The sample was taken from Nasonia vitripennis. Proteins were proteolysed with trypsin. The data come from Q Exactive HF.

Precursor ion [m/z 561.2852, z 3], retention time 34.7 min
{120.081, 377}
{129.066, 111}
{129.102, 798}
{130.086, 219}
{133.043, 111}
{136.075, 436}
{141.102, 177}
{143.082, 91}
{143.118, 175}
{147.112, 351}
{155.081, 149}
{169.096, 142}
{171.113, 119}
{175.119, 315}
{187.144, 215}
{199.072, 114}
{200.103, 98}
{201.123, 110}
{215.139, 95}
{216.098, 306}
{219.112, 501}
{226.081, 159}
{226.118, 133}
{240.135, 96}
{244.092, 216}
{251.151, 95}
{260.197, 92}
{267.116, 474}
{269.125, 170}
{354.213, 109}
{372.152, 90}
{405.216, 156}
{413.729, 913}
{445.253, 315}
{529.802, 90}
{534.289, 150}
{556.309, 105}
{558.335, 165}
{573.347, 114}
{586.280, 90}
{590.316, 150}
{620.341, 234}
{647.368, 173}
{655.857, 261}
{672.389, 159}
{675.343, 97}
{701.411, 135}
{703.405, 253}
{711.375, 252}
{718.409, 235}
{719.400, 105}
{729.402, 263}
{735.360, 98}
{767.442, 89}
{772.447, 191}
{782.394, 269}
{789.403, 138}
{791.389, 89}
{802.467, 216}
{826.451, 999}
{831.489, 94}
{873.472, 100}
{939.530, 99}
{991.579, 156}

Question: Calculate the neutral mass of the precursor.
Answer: The expression (m/z − 1.00728) × 3 evaluates to 1680.834 Da.

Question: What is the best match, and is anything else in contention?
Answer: NEQAGAATHVISENIK (90%)

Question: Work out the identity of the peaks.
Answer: 129.10 -> y1-18, 130.09 -> y1-17, 147.11 -> y1, 200.10 -> internal AGA, 216.10 -> a2, 226.08 -> b2-18, 244.09 -> b2, 260.20 -> y2, 372.15 -> b3, 556.31 -> y10^2+, 590.32 -> y5, 620.34 -> y12^2+, 655.86 -> y13^2+, 703.41 -> y6, 711.38 -> y14-17^2+, 802.47 -> y7, 939.53 -> y8
Another precursor seems to contribute: YMPGNIAAQR/2 at m/z 560.78, with 175.12 -> y1, 445.25 -> y4, 558.34 -> y5, 729.40 -> y7, 826.45 -> y8